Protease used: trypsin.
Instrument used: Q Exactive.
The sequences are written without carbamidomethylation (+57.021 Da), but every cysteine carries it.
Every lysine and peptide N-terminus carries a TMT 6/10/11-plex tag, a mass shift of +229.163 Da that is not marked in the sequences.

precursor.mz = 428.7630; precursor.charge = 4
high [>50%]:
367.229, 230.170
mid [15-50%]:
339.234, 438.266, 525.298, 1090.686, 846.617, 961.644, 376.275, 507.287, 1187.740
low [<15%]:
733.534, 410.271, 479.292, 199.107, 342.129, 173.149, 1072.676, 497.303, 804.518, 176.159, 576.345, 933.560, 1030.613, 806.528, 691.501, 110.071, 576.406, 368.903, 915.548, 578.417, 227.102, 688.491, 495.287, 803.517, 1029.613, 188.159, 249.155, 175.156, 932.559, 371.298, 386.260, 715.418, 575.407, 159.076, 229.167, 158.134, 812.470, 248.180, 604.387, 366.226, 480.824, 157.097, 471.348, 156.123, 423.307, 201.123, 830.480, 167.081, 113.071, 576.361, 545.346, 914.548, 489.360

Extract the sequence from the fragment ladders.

Precursor (4+) at m/z 428.7630: neutral mass 1711.023 Da.

y series, C-terminal end first, starting from the mass of water plus a proton (19.018):
y1 376.275: +357.257 = K(+229.16)
y2 733.534: +357.259 = K(+229.16)
y3 846.617: +113.083 = L/I
y4 961.644: +115.027 = D
y5 1090.686: +129.042 = E
y6 1187.740: +97.054 = P
Remainder from the last y ion to MH+: 524.29 = residues left unassigned

b series read N-terminus first; origin at a proton (1.007):
b1 367.229: +366.222 = H with the terminal +229.16
b2 438.266: +71.037 = A
b3 525.298: +87.032 = S

The assignment is HASPEDIKK, and calculation gives its mass as 1711.024 Da. The masses do not tell L from I, so that choice is not read from the ladders.

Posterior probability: 99%
Annotation:
Imm-H 110.071
AS internal 159.076
PE-CO internal 199.107
PE internal 227.102
tag ion 230.170
a1 339.234
PED internal 342.129
b1 367.229
y1 376.275
a2 410.271
b2 438.266
IK internal 471.348
a3 497.303
b3-H2O 507.287
b3 525.298
EDIK internal 715.418
y2 733.534
PEDIK internal 812.470
y3 846.617
y4 961.644
y5-H2O 1072.676
y5 1090.686
y6 1187.740